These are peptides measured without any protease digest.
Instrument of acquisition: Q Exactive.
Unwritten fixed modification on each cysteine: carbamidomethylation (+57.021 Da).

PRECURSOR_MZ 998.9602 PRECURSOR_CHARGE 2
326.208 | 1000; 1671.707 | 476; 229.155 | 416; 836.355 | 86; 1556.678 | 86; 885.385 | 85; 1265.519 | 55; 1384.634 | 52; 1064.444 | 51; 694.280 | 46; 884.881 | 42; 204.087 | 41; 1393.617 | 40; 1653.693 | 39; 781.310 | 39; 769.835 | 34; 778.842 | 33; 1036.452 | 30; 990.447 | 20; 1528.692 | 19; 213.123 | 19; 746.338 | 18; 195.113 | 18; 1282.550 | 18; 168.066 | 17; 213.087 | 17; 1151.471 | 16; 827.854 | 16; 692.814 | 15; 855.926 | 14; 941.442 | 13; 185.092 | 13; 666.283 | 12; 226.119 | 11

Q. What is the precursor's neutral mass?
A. Take the m/z, subtract 1.00728, multiply what remains by 2, and you get 1995.906 Da.

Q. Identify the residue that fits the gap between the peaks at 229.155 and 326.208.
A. Delta = 97.053; match: proline (P) (residue mass 97.053).

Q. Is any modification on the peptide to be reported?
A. No.

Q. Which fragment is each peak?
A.
229.155  y2
326.208  y3
941.442  y16++
694.280  b6
781.310  b7
1064.444  b9
1151.471  b10
1265.519  b11
1393.617  b12
1556.678  b13
778.842  b13++
1671.707  b14
836.355  b14++
884.881  b15++
769.835  b13-H2O++
1653.693  b14-H2O
666.283  a6
1036.452  a9
1528.692  a13
990.447  p-NH3++
185.092  internal-SP
195.113  internal-PP
213.087  internal-DP
885.385  b15++ iso1

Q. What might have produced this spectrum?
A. {"DGDSYRSPWSNKYDPPL": "confident, 99%"}

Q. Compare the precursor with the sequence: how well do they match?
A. Using the theoretical m/z of 998.9554, one obtains an error of +4.8 ppm.

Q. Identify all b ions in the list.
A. b6, b7, b9, b10, b11, b12, b13, b14 and b15.